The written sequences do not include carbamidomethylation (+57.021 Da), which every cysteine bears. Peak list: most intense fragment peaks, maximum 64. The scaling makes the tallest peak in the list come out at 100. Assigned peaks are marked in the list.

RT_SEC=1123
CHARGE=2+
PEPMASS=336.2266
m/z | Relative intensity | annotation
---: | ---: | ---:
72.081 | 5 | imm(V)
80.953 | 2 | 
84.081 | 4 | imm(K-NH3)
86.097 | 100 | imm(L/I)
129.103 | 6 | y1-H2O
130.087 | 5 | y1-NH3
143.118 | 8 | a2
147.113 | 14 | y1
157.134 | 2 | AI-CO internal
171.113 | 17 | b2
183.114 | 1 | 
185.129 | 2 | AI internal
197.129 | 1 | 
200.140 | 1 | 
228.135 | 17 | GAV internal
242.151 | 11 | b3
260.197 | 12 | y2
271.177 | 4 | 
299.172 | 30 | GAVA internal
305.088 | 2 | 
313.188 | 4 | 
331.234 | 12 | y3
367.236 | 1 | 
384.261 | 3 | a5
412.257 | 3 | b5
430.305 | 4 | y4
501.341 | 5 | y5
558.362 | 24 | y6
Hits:
1) LGAVAIK [0.99]
Molecular formula: C31H58N8O8; Monoisotopic mass: 670.4378 Da; Mass error: +1.3 ppm; Matched intensity: 94%; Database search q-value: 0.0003; Stretches of unproven order: none

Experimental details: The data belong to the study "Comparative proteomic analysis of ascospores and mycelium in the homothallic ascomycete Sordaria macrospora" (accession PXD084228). Taxon: Sordaria macrospora. Conditions of this sample: genotype: wild type; medium: SWG medium. The proteins underwent trypsin digestion. For these measurements the instrument was Q Exactive HF and fragmentation was done by HCD.